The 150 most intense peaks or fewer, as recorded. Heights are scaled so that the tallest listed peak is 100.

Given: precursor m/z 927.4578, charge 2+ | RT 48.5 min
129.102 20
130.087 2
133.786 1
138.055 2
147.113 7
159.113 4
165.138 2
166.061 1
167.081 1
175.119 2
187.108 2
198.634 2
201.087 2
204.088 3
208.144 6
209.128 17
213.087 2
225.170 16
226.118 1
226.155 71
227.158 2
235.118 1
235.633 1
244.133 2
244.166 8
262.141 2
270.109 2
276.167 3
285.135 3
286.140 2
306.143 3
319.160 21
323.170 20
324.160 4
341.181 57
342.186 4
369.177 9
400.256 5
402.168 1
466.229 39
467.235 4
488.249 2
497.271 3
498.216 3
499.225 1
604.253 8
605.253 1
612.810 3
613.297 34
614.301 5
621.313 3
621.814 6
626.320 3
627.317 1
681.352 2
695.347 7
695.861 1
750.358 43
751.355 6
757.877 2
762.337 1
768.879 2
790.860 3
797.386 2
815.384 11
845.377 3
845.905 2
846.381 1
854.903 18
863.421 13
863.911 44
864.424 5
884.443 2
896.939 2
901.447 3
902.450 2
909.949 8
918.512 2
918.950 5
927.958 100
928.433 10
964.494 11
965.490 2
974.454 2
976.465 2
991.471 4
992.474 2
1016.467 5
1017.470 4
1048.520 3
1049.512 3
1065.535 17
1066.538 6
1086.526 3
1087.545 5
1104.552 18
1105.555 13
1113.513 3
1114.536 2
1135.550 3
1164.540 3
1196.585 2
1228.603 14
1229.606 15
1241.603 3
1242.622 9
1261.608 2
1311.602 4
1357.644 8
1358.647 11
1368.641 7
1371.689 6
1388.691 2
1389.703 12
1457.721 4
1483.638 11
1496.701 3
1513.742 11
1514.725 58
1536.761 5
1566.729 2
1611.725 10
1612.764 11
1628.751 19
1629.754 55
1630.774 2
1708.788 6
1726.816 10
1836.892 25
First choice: KPN[+0.9840]GVEYTTIHFFGDK - near certain
Chemical formula: C86H124N20O26 | Calculated monoisotopic mass: 1852.8996 Da | Matched intensity: 53% | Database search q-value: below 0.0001 | From protein: Phosphomannomutase (SMACR_00611, A0A8S8ZKK7) | Residues: 215-230 | Organism: Sordaria macrospora | Measured neutral mass: 1852.901 Da
Fragment ions: 129.102 y1-H2O | 130.087 y1-NH3 | 147.113 y1 | 208.144 b2-H2O | 209.128 b2-NH3 | 213.087 PN[+0.9840] internal | 226.155 b2 | 227.158 b2 13C | 244.133 y2-H2O | 262.141 y2 | 270.109 PN[+0.9840]G internal | 285.135 HF internal | 286.140 GVE internal | 319.160 y3 | 323.170 b3-H2O | 324.160 b3-NH3 | 341.181 b3 | 342.186 b3 13C | 369.177 PN[+0.9840]GV internal | 466.229 y4 | 467.235 y4 13C | 497.271 b5 | 498.216 PN[+0.9840]GVE internal | 612.810 b11-NH3 2+ | 613.297 y5 | 614.301 y5 13C | 621.313 b11 2+ | 626.320 b6 | 750.358 y6 | 751.355 y6 13C | 845.905 b15-NH3 2+ | 854.903 y15-NH3 2+ | 863.421 y15 2+ | 918.950 parent-NH3 2+ | 964.494 y8 | 965.490 y8 13C | 974.454 b9-NH3 | 991.471 b9 | 992.474 b9 13C | 1048.520 y9-NH3 | 1065.535 y9 | 1066.538 y9 13C | 1087.545 b10-NH3 | 1104.552 b10 | 1105.555 b10 13C | 1228.603 y10 | 1229.606 y10 13C | 1241.603 b11 | 1357.644 y11 | 1358.647 y11 13C | 1388.691 b12 | 1496.701 y13-NH3 | 1513.742 y13 | 1611.725 y14-NH3 | 1628.751 y14 | 1708.788 y15-NH3

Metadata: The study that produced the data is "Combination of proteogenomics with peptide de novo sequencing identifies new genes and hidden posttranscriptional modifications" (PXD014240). The sample was prepared from Sordaria macrospora. Conditions of this sample: strain: R19027 (wild type); genotype: wild type; genome: PRJNA391581; material: mycelium; time: 7 days; medium: BMM liquid medium; method: trypsin digestion, pH 8. Protease for the digest: trypsin.